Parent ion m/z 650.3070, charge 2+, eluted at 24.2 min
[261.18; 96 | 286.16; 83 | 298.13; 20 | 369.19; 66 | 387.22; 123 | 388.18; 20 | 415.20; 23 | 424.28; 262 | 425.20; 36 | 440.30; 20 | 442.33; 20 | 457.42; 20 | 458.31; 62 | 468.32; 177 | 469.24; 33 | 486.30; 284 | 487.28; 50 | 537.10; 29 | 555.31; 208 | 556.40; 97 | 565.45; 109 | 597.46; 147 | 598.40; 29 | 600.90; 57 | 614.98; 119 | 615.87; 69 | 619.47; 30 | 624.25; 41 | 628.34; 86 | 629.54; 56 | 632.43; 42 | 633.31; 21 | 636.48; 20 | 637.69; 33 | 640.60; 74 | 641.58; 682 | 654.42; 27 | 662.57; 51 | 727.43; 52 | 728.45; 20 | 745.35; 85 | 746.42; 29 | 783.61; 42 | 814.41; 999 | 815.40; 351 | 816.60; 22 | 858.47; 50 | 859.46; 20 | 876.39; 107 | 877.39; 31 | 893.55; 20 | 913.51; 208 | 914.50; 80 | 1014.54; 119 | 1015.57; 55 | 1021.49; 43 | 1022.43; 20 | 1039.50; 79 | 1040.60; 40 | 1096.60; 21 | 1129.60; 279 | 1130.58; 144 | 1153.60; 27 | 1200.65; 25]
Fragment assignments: y3 at 261.18, y4 at 424.28, y5 at 555.31, y6 at 654.42, y7 at 814.41, y8 at 913.51, y9 at 1014.54, y10 at 1129.60, y10^2+ at 565.45, y11 at 1200.65, y11^2+ at 600.90, b3 at 286.16, b4 at 387.22, b5 at 486.30, b7 at 745.35, b8 at 876.39, b9 at 1039.50, b10 at 1096.60, b11 at 1153.60, b4-18 at 369.19, b5-18 at 468.32, b6-18 at 628.34, b7-18 at 727.43, b8-18 at 858.47, b9-18 at 1021.49, a5 at 458.31, p-18^2+ at 641.58, b4 M+1 at 388.18, y4 M+1 at 425.20, b5 M+1 at 487.28, y5 M+1 at 556.40, b7-18 M+1 at 728.45, b7 M+1 at 746.42, y7 M+1 at 815.40, b8 M+1 at 877.39, y8 M+1 at 914.50, y9 M+1 at 1015.57, b9-18 M+1 at 1022.43, b9 M+1 at 1040.60, y10 M+1 at 1130.58
Hits:
- VADTVC(cam)VMYGGK - 99%
Modified residues: carbamidomethylation on C6 | Bond coverage: 11 of 11 | Taxon: Eubacterium limosum | Observed mass: 1298.599 Da

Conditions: Sample from Eubacterium limosum. Experimental condition: strain: ATCC 8486; material: cells; medium: defined medium with 50 mM proline betaine; treatment: growth substrate proline betaine. Proteolytic enzyme: trypsin. Recorded on Orbitrap Fusion. Fragment masses are of low resolution, good to about 0.5 m/z.